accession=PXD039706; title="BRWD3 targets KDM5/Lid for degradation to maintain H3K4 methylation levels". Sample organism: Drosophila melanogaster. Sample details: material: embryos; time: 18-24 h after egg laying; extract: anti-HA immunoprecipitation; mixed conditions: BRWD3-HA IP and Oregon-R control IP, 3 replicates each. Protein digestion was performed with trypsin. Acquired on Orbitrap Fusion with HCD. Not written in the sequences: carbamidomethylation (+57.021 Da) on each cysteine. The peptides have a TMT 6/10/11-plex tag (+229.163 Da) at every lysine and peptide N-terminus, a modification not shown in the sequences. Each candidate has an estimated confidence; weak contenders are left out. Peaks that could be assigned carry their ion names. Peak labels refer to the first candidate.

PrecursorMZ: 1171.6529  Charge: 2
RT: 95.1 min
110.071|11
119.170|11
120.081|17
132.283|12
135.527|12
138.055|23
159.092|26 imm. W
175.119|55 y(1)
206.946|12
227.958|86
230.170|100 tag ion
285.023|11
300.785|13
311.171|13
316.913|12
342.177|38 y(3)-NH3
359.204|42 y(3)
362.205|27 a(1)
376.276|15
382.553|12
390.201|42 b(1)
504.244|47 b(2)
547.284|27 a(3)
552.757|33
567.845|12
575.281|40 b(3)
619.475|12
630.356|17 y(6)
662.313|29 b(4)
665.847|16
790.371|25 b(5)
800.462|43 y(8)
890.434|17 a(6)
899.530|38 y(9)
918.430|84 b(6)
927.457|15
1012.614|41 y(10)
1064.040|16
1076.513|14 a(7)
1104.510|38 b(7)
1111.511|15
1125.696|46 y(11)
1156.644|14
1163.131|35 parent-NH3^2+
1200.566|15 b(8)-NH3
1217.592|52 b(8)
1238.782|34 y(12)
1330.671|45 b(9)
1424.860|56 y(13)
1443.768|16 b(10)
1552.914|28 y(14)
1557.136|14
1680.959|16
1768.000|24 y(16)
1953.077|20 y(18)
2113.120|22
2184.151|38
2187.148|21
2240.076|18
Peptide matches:
- CNASQQWLLLVGISALPSR: 0.90
Mods: only the fixed ones; Calculated monoisotopic mass: 2341.2779 Da; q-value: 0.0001; Source protein: Clathrin heavy chain (Chc, P29742); Residues: 158-176